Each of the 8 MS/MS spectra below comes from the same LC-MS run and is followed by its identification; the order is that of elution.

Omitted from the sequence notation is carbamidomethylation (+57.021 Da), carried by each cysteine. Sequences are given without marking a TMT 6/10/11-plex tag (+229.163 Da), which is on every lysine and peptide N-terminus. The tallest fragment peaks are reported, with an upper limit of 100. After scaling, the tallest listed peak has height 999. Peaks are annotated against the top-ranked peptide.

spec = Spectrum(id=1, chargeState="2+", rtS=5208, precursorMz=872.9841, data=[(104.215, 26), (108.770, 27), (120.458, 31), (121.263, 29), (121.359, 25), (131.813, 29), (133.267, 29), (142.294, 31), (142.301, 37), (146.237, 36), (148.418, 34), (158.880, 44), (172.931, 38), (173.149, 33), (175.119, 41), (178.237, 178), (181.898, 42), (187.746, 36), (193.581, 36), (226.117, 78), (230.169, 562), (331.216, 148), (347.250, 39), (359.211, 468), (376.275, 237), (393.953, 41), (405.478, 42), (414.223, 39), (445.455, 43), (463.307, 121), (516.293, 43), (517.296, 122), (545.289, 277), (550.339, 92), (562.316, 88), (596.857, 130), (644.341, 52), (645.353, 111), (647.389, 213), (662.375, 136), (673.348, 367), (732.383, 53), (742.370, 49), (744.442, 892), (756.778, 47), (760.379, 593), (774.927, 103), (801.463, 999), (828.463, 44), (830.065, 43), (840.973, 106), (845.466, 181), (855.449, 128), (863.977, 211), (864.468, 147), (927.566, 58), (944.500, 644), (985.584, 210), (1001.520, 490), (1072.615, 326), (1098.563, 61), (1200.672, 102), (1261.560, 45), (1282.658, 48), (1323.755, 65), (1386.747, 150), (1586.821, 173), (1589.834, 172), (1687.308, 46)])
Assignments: 376.275 y1 +K; 463.307 y2 +S; 550.339 y3 +S; 647.389 y4 +P; 744.442 y5 +P; 801.463 y6 +G; 985.584 y8 +LA; 1072.615 y9 +S; 1200.672 y10 +Q; 1386.747 y11 +W; 359.211 b1 +E; 545.289 b2 +W; 673.348 b3 +Q; 760.379 b4 +S; 944.500 b6 +LA; 1001.520 b7 +G; 1282.658 b10 +PPS; 742.370 b4-H2O; 855.449 b5-H2O; 331.216 a1; 517.296 a2; 645.353 a3; 732.383 a4; 863.977 precursor-H2O²⁺; 864.468 precursor-NH3²⁺; 226.117 internal-AGP; 230.169 whole tag
Match: EWQSLAGPPSSK (firm, 99%)
Modified residues: only the fixed ones; Protein match: Peroxisomal bifunctional enzyme (EHHADH, A0ABI8A615)

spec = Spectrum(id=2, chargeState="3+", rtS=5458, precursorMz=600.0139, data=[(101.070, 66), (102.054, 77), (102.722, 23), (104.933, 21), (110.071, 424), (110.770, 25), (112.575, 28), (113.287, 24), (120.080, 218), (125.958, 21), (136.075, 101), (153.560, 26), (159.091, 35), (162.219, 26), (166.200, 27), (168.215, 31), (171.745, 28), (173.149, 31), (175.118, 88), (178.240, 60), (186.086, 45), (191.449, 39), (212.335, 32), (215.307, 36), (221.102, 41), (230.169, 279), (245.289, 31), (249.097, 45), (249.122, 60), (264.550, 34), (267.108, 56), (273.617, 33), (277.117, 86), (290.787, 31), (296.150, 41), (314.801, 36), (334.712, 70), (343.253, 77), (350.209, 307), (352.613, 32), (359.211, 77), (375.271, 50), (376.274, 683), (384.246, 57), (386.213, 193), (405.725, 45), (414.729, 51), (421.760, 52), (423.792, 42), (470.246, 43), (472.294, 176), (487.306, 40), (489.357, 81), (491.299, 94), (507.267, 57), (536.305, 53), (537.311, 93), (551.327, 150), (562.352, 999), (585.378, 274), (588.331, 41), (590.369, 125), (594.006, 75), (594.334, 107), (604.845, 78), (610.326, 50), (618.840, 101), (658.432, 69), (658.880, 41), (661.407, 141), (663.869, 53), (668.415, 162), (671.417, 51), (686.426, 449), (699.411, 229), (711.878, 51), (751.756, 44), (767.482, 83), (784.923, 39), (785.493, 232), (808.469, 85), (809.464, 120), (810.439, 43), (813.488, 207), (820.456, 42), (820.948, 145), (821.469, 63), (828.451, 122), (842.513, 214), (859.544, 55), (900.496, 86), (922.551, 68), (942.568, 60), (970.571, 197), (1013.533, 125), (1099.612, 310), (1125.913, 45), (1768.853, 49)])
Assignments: 376.274 y1 +K; 562.352 y2 +W; 699.411 y3 +H; 350.209 y3²⁺; 828.451 y4 +E; 414.729 y4²⁺; 1013.533 y6 +GQ; 507.267 y6²⁺; 663.869 y9²⁺ +LTV; 359.211 b1 +E; 472.294 b2 +L; 585.378 b3 +L; 686.426 b4 +T; 785.493 b5 +V; 842.513 b6 +G; 970.571 b7 +Q; 1099.612 b8 +E; 618.840 b9²⁺ +H; 711.878 b10²⁺ +W; 810.439 y4-H2O; 405.725 y4-H2O²⁺; 470.246 y5-NH3²⁺; 668.415 b4-H2O; 767.482 b5-H2O; 610.326 b9-NH3²⁺; 658.432 a4; 594.006 precursor-H2O³⁺; 594.334 precursor-NH3³⁺; 186.086 internal-GQ; 249.097 internal-EH-H2O; 267.108 internal-EH; 101.070 immonium Q; 102.054 immonium E; 110.071 immonium H; 159.091 immonium W; 230.169 whole tag
Match: ELLTVGQEHWK (firm, 99%)
Modified residues: only the fixed ones; Protein match: Sorting nexin (SNX9, A0ABI7XMS9)

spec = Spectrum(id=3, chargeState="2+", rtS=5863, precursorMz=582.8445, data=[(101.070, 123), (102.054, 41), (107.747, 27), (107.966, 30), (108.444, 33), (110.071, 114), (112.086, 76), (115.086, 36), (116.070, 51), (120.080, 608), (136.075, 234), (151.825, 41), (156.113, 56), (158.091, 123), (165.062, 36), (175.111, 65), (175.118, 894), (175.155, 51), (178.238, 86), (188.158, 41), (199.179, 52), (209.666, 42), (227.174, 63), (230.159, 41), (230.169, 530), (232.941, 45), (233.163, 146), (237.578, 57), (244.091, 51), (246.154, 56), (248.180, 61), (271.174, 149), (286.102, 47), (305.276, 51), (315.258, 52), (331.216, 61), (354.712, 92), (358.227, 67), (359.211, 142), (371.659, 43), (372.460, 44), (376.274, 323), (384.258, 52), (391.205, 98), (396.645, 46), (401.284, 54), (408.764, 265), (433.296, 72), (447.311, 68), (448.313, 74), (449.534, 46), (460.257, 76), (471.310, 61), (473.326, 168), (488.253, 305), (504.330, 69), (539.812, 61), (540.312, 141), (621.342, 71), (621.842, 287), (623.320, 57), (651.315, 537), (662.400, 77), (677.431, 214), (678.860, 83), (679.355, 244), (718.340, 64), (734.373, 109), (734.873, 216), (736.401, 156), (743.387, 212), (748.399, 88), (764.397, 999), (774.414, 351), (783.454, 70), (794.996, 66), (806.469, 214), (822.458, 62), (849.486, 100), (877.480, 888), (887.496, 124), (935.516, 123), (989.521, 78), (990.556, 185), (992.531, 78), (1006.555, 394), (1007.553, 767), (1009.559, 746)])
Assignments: 175.118 y1 +R; 401.284 y3 +LL; 677.431 y5 +YL; 806.469 y6 +E; 359.211 b1 +E; 488.253 b2 +E; 651.315 b3 +Y; 764.397 b4 +L; 877.480 b5 +L; 990.556 b6 +L; 158.091 y1-NH3; 271.174 y2-NH3; 384.258 y3-NH3; 331.216 a1; 460.257 a2; 623.320 a3; 736.401 a4; 849.486 a5; 102.054 immonium E; 112.086 immonium R-NH3; 136.075 immonium Y; 230.169 whole tag
Match: EEYLLLR (firm, 98%)
Modified residues: only the fixed ones; Protein match: IQ motif containing GTPase activating protein 1 (IQGAP1, A0ABI7Y4J9)

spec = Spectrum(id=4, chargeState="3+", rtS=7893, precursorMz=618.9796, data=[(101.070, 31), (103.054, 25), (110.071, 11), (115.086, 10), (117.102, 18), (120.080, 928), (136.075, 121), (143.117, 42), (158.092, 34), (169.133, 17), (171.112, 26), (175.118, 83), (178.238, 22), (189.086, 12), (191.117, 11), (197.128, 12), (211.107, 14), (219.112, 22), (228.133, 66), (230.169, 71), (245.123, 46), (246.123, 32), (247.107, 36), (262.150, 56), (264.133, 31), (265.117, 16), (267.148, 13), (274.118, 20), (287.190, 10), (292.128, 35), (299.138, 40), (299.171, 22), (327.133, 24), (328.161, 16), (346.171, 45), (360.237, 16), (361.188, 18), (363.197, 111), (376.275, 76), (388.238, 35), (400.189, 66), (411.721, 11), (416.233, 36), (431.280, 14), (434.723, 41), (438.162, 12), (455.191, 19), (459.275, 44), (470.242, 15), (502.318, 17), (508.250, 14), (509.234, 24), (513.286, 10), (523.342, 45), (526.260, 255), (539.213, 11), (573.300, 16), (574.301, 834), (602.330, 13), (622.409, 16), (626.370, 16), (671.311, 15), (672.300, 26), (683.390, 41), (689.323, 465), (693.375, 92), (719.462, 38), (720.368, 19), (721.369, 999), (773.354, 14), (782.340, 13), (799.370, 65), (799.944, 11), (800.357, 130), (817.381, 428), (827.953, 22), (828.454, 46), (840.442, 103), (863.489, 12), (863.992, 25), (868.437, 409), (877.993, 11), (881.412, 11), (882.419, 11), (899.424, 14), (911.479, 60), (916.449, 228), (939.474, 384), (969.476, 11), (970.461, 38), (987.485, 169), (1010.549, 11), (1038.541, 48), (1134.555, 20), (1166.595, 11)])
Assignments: 175.118 y1 +R; 262.150 y2 +S; 363.197 y3 +T; 526.260 y4 +Y; 689.323 y5 +Y; 817.381 y6 +Q; 916.449 y7 +V; 987.485 y8 +A; 1134.555 y9 +F; 287.190 b1 +G; 388.238 b2 +T; 459.275 b3 +A; 574.301 b4 +D; 721.369 b5 +F; 868.437 b6 +F; 939.474 b7 +A; 1038.541 b8 +V; 1166.595 b9 +Q; 158.092 y1-NH3; 245.123 y2-NH3; 346.171 y3-NH3; 508.250 y4-H2O; 509.234 y4-NH3; 671.311 y5-H2O; 672.300 y5-NH3; 799.370 y6-H2O; 800.357 y6-NH3; 400.189 y6-H2O²⁺; 899.424 y7-NH3; 969.476 y8-H2O; 970.461 y8-NH3; 431.280 a3; 693.375 a5; 840.442 a6; 911.479 a7; 1010.549 a8; 143.117 internal-AV-CO; 171.112 internal-AV; 189.086 internal-TS; 191.117 internal-FA-CO; 219.112 internal-FA; 228.133 internal-VQ; 247.107 internal-YT-H2O; 264.133 internal-QY-CO; 265.117 internal-YT; 292.128 internal-QY; 299.138 internal-YY-CO; 299.171 internal-AVQ; 327.133 internal-YY; 455.191 internal-QYY; 101.070 immonium Q; 120.080 immonium F; 136.075 immonium Y; 230.169 whole tag
Match: GTADFFAVQYYTSR (firm, 99%)
Modified residues: only the fixed ones; Protein match: Glucosylceramidase beta 3 (gene/pseudogene) (GBA3, A0ABI7ZG03)

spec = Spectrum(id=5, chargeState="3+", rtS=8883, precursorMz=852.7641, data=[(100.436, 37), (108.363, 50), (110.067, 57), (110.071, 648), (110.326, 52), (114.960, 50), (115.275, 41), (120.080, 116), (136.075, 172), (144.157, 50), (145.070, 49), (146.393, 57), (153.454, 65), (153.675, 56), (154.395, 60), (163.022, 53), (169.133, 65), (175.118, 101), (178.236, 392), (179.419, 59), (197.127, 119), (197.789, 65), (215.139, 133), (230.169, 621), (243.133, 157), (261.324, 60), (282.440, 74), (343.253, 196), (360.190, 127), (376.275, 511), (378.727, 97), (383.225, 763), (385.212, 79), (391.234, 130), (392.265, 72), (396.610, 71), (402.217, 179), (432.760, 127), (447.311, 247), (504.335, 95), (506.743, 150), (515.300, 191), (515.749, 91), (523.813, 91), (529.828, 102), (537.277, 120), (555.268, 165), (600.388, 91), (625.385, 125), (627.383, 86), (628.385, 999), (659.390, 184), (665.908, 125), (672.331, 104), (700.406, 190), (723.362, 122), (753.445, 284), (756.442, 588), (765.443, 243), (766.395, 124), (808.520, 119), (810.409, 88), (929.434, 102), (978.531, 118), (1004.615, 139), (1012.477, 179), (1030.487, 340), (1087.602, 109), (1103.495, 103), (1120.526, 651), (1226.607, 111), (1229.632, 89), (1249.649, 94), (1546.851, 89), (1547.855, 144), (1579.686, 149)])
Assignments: 175.118 y1 +R; 537.277 y4 +QAY; 723.362 y5 +W; 1120.526 y8 +PNW; 1579.686 y12; 402.217 b2 +GD; 515.300 b3 +I; 628.385 b4 +L; 765.443 b5 +H; 383.225 b5²⁺; 432.760 b6²⁺ +V; 1103.495 y8-NH3; 523.813 b8-H2O²⁺; 600.388 a4; 110.071 immonium H; 136.075 immonium Y; 230.169 whole tag
Match: GDILHVISQEDPNWWQAYR (firm, 99%)
Modified residues: only the fixed ones; Protein match: Protein PALS1 (PALS1, A0ABI8AA53)

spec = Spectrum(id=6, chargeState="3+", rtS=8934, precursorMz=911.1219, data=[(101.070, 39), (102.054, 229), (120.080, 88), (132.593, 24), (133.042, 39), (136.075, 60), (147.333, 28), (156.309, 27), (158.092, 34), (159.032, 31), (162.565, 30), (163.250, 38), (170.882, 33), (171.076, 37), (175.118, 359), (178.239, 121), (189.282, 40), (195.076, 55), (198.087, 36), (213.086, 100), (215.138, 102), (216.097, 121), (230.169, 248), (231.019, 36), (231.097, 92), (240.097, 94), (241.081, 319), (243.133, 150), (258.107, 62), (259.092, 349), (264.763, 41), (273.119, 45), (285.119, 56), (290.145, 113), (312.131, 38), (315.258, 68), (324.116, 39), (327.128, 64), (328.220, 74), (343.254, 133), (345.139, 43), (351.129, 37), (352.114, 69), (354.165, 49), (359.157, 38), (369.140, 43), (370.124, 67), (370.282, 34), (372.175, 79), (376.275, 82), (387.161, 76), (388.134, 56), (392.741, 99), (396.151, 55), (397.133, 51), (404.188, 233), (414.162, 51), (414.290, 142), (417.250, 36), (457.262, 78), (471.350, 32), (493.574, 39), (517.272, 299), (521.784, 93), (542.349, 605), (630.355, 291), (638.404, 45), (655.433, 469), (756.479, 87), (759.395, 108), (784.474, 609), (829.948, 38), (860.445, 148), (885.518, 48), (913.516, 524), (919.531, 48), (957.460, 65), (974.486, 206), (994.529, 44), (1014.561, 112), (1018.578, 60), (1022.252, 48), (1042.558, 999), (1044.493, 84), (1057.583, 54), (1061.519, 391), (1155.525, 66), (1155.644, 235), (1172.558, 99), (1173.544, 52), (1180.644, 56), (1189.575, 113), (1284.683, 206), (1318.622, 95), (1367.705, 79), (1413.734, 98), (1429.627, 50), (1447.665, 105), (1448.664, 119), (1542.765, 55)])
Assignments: 175.118 y1 +R; 290.145 y2 +D; 404.188 y3 +N; 517.272 y4 +L; 630.355 y5 +L; 759.395 y6 +E; 860.445 y7 +T; 974.486 y8 +N; 1061.519 y9 +S; 1189.575 y10 +Q; 1318.622 y11 +E; 1447.665 y12 +E; 343.254 b1 +I; 414.290 b2 +A; 542.349 b3 +Q; 655.433 b4 +L; 784.474 b5 +E; 913.516 b6 +E; 1042.558 b7 +E; 1155.644 b8 +L; 1284.683 b9 +E; 1413.734 b10 +E; 1542.765 b11 +E; 158.092 y1-NH3; 273.119 y2-NH3; 387.161 y3-NH3; 957.460 y8-NH3; 1044.493 y9-NH3; 1172.558 y10-NH3; 638.404 b4-NH3; 315.258 a1; 756.479 a5; 885.518 a6; 1014.561 a7; 198.087 internal-QS-H2O; 213.086 internal-TE-H2O; 215.138 internal-LE-CO; 216.097 internal-QS; 231.097 internal-TE; 240.097 internal-EQ-H2O; 241.081 internal-EE-H2O; 243.133 internal-LE; 258.107 internal-EQ; 259.092 internal-EE; 327.128 internal-EQS-H2O; 345.139 internal-EQS; 354.165 internal-LEE-H2O; 370.124 internal-EEE-H2O; 372.175 internal-LEE; 388.134 internal-EEE; 457.262 internal-TELL; 101.070 immonium Q; 102.054 immonium E; 230.169 whole tag; 1448.664 y12+i
Match: IAQLEEELEEEQSNTELLNDR (firm, 99%)
Modified residues: only the fixed ones; Protein match: Myosin heavy chain 10 (MYH10, A0ABI7Z1Y0)

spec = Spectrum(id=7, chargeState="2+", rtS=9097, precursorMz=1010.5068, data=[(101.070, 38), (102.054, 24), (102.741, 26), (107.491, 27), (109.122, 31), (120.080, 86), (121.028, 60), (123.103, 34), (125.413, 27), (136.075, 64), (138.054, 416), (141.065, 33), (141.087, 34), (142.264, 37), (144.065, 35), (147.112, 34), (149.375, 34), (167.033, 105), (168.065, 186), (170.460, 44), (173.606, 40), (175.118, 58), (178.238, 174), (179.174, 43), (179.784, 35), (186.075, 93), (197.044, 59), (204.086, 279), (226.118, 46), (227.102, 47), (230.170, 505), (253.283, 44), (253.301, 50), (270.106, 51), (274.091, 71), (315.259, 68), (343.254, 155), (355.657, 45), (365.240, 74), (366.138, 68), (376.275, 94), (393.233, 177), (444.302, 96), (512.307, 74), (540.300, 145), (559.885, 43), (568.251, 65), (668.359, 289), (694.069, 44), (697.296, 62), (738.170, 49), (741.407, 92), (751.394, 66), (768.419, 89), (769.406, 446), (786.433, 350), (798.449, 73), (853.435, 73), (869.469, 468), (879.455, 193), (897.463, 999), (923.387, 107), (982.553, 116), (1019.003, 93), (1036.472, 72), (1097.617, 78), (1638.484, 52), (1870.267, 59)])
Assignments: 175.118 y1 +R; 568.251 y4 +FMD; 697.296 y5 +E; 923.387 y7 +PE; 1036.472 y8 +L; 343.254 b1 +L; 444.302 b2 +T; 798.449 b5 +PQE; 1097.617 b7 +WL; 315.259 a1; 101.070 immonium Q; 102.054 immonium E; 120.080 immonium F; 230.170 whole tag
Match: LTPQEWLPEEFMDR (good, 90%)
Modified residues: only the fixed ones; Protein match: Pyridine nucleotide-disulfide oxidoreductase domain-containing protein 2 (PYROXD2, A0ABI7YAR8)

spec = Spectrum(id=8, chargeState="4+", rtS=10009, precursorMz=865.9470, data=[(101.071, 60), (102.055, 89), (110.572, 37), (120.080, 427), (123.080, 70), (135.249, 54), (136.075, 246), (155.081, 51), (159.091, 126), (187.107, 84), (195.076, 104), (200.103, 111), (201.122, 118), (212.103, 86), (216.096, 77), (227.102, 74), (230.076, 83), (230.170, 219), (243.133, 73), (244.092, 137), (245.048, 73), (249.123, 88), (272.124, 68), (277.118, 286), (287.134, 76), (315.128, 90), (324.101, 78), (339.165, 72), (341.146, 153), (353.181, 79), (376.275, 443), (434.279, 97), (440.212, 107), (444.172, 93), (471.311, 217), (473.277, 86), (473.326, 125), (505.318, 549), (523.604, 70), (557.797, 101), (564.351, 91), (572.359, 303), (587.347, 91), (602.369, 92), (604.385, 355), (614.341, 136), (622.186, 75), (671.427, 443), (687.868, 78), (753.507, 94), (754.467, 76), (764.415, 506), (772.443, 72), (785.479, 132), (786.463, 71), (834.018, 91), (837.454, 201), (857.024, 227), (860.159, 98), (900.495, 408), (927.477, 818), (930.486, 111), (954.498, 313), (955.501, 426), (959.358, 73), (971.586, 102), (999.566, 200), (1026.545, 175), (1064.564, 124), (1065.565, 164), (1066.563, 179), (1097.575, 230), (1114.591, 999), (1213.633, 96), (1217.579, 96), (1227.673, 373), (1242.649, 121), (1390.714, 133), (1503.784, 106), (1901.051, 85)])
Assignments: 376.275 y1 +K; 505.318 y2 +E; 604.385 y3 +V; 764.415 y4 +C; 927.477 y5 +Y; 1026.545 y6 +V; 1097.575 y7 +A; 471.311 b3 +AGL; 572.359 b4 +T; 671.427 b5 +V; 900.495 b7 +ND; 999.566 b8 +V; 1114.591 b9 +D; 1227.673 b10 +I; 1503.784 b12 +FE; 200.103 internal-QA; 201.122 internal-TV; 216.096 internal-SQ; 230.076 internal-ND; 243.133 internal-EI; 244.092 internal-NE; 249.123 internal-FE-CO; 277.118 internal-FE; 287.134 internal-ASQ; 315.128 internal-NEA; 324.101 internal-YC; 444.172 internal-NDVD; 101.071 immonium Q; 102.055 immonium E; 120.080 immonium F; 136.075 immonium Y; 230.170 whole tag
Match: AGLTVNDVDIFEINEAFASQAVYCVEK (firm, 99%)
Modified residues: only the fixed ones; Protein match: Acetyl-CoA acyltransferase 1 (ACAA1, A0ABI7WP67)

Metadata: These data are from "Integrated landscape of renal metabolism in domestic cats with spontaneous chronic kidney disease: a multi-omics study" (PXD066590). The sample was taken from Felis catus. For digestion, trypsin was used. Which instrument? Orbitrap Fusion Lumos.